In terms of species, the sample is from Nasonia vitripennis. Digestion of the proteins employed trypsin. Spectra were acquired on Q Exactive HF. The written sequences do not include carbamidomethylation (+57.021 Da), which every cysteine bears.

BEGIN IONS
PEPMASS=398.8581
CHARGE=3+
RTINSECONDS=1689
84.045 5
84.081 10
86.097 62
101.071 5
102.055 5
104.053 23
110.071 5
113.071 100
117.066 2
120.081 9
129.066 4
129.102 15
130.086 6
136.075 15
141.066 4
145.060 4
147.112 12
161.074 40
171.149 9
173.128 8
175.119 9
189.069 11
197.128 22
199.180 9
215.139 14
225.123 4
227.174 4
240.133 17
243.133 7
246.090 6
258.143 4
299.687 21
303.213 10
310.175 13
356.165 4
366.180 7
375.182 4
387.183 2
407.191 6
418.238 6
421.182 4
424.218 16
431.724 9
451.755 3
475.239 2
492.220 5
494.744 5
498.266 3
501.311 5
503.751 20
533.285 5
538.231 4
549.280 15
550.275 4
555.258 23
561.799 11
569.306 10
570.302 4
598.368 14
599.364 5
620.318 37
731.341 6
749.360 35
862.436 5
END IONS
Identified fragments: 147.112 [y1], 303.213 [y2], 418.238 [y3], 549.280 [y4], 620.318 [y5], 749.360 [y6], 375.182 [y6^2], 862.436 [y7], 431.724 [y7^2], 475.239 [y8^2], 503.751 [y9^2], 189.069 [b2], 246.090 [b3], 129.102 [y1-H2O], 130.086 [y1-NH3], 731.341 [y6-H2O], 366.180 [y6-H2O^2], 494.744 [y9-H2O^2], 161.074 [a2], 117.066 [int. GS-CO], 145.060 [int. GS], 215.139 [int. IE-CO], 225.123 [int. IE-H2O], 240.133 [int. GSI-H2O], 243.133 [int. IE], 258.143 [int. GSI], 387.183 [int. GSIE], 84.045 [imm(E-H2O)], 84.081 [imm(K-NH3)], 86.097 [imm(L/I)], 102.055 [imm(E)], 104.053 [imm(M)]
Best match: GMGSIEAMDRK
How sure: confident
Modified residues: none
Calculated mass: 1193.5533 Da
Error: -0.7 ppm
Matched intensity: 53%
Bond coverage: 9 of 10
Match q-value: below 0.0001
Source protein: Inosine-5'-monophosphate dehydrogenase (A0A7M7T9R4)
Position in protein: 419-429
Taxon: Nasonia vitripennis
Measured neutral mass: 1193.552 Da
Order taken from the database: G1-M2